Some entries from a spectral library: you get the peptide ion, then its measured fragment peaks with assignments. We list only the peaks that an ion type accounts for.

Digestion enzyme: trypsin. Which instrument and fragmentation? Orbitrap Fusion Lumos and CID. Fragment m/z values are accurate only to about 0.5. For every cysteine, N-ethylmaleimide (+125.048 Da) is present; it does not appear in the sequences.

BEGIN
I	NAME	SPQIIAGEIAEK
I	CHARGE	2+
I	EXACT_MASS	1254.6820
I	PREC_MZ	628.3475
| Product m/z | RelativeIntensity | assignment |
| :-: | :-: | :-: |
| 426.1 | 204 | b(4)+ |
| 536.2 | 105 | y(10)++ |
| 539.1 | 223 | b(5)+ |
| 589.1 | 83 | y(5)+ |
| 592.2 | 143 | b(6)-H2O+ |
| 610.1 | 999 | b(6)+ |
| 611.2 | 153 | b(6)+ M+1 |
| 619.0 | 340 | precursor-H2O++ |
| 646.2 | 427 | y(6)+ |
| 667.2 | 111 | b(7)+ |
| 717.1 | 376 | y(7)+ |
| 830.3 | 514 | y(8)+ |
END
Reliability: 99%

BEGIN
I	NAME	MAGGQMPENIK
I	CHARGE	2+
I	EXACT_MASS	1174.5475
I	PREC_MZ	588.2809
| Product m/z | RelativeIntensity | assignment |
| :-: | :-: | :-: |
| 203.0 | 92 | b(2)+ |
| 260.2 | 113 | y(2)+ or b(3)+ |
| 317.1 | 83 | b(4)+ |
| 374.1 | 242 | y(3)+ |
| 445.1 | 268 | b(5)+ |
| 487.1 | 146 | y(9)++ |
| 503.1 | 72 | y(4)+ |
| 522.8 | 243 | y(10)++ |
| 558.9 | 203 | b(6)-NH3+ |
| 560.0 | 94 | b(6)-NH3+ M+1 |
| 576.1 | 378 | b(6)+ |
| 579.2 | 461 | precursor-H2O++ |
| 600.1 | 999 | y(5)+ |
| 731.2 | 608 | y(6)+ |
| 859.3 | 153 | y(7)+ |
| 916.2 | 130 | b(9)+ or y(8)+ |
| 973.2 | 624 | y(9)+ |
| 1029.4 | 196 | b(10)+ |
END
Reliability: 99%